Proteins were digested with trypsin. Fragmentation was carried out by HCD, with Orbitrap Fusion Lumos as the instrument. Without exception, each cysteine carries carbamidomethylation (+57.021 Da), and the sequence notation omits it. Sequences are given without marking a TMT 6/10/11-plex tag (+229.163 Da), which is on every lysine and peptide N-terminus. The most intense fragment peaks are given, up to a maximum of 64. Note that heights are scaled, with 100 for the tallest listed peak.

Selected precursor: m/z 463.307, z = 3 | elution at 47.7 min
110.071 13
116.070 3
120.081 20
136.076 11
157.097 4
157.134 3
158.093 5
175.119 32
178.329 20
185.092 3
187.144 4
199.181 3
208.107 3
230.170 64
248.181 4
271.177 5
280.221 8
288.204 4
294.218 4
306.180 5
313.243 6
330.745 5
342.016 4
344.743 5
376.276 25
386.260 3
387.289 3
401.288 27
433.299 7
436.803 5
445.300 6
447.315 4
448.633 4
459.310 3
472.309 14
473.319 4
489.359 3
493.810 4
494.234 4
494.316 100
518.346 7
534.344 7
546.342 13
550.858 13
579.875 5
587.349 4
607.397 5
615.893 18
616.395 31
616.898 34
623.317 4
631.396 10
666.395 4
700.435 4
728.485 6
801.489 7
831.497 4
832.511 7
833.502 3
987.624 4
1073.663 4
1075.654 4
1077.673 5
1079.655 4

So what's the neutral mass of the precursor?
Evaluating 3 × (m/z − 1.00728) gives 1386.899 Da.

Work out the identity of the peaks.
175.119 = y1 | 288.204 = y2 | 401.288 = y3 | 587.349 = y5 | 700.435 = y6 | 801.489 = y7 | 294.218 = b1²⁺ | 344.743 = b2²⁺ | 436.803 = b4²⁺ | 987.624 = b5 | 494.316 = b5²⁺ | 550.858 = b6²⁺ | 607.397 = b7²⁺ | 158.093 = y1-NH3 | 271.177 = y2-NH3 | 230.170 = intact tag

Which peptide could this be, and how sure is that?
KTIADIIR
How sure: 0.99
Lower-ranked matches: -